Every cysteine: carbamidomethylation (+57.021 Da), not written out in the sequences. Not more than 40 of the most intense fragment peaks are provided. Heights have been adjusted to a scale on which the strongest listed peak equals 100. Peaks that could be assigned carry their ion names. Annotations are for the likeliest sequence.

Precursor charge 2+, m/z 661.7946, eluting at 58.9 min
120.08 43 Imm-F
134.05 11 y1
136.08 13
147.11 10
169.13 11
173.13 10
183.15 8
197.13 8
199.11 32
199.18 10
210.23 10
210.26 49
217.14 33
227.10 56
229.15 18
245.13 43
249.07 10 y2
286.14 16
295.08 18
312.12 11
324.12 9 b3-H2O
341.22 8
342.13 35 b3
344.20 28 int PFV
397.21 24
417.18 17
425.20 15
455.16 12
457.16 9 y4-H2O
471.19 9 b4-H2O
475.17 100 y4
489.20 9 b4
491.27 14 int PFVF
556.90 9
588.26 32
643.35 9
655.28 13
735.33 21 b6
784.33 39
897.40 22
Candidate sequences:
1. EDPFVFIPEDD (99%)
Modified residues: none | Elemental formula: C61H83N11O22 | Monoisotopic mass: 1321.5714 Da | Precursor error: +2.4 ppm | Bonds covered: 6 of 10 | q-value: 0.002 | Termini: one end was not made by the enzyme | Order not fixed by the main ion series: E1-P3, V5-F6, P8-E9

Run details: Sample from Homo sapiens. Protease: trypsin. Note that the data were acquired on LTQ Orbitrap with HCD fragmentation.